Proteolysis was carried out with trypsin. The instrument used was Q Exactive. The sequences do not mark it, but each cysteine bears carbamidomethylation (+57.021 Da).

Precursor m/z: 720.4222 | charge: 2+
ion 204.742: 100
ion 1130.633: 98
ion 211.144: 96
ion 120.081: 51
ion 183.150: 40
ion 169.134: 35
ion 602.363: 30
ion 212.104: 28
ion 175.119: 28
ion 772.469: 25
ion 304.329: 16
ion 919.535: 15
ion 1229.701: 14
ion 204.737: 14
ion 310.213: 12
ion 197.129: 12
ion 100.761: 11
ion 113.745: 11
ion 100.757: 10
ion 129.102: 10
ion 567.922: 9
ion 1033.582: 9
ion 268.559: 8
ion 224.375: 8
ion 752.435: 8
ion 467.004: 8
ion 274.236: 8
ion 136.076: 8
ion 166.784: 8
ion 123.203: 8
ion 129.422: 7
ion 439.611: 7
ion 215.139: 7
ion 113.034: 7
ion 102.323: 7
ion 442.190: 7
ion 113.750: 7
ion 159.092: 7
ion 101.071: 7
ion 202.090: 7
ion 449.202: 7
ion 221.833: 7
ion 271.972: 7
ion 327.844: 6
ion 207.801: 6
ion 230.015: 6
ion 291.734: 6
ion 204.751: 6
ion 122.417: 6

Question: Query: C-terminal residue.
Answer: Arginine, written R.

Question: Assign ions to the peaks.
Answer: 175.119 [y1 +R], 602.363 [y5], 772.469 [y7 +GI], 919.535 [y8 +F], 1033.582 [y9 +N], 1130.633 [y10 +P], 1229.701 [y11 +V], 211.144 [b2 +IP], 310.213 [b3 +V], 183.150 [a2], 169.134 [int(PV-CO)], 197.129 [int(PV)], 212.104 [int(PN)], 120.081 [immonium F]

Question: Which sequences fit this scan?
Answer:
  IPVPNFGILSNIR [0.99]

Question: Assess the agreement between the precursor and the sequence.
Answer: Using the theoretical m/z of 720.4221, one obtains an error of +0.1 ppm.

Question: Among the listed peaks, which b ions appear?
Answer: b2 and b3.

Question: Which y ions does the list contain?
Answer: y1, y5, y7, y8, y9, y10 and y11.